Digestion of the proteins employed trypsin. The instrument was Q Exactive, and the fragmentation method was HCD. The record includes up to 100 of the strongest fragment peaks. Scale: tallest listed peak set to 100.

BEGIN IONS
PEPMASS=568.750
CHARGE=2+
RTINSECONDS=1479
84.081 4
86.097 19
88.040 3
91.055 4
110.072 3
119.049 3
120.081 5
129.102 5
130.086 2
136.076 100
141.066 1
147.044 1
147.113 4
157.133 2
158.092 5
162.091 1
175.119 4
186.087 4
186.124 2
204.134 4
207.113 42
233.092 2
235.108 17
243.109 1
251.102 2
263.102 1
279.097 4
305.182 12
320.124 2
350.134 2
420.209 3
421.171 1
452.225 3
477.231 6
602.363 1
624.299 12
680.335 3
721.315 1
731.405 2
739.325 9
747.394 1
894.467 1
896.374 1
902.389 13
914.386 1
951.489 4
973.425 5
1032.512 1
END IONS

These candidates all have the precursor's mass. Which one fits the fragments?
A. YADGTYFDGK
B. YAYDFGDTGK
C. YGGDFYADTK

Candidate B, YAYDFGDTGK. How many b and y ions match? 6 for A, 10 for B and 2 for C.

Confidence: 99%
Fragment matches:
m/z 136.076: imm. Y
m/z 207.113: a2
m/z 235.108: b2
m/z 902.389: y8
m/z 624.299: y6
m/z 305.182: y3
m/z 739.325: y7
m/z 477.231: y5
m/z 120.081: imm. F
m/z 129.102: y1-H2O
m/z 973.425: y9
m/z 204.134: y2
m/z 84.081: imm. K-NH3
m/z 279.097: int(YD)
m/z 147.113: y1
m/z 88.040: imm. D
m/z 420.209: y4
m/z 320.124: int(DFG)
m/z 251.102: int(YD-CO)
m/z 186.124: y2-H2O
m/z 350.134: int(AYD)
m/z 130.086: y1-NH3
m/z 721.315: y7-H2O
m/z 263.102: int(DF)
m/z 421.171: int(FGDT)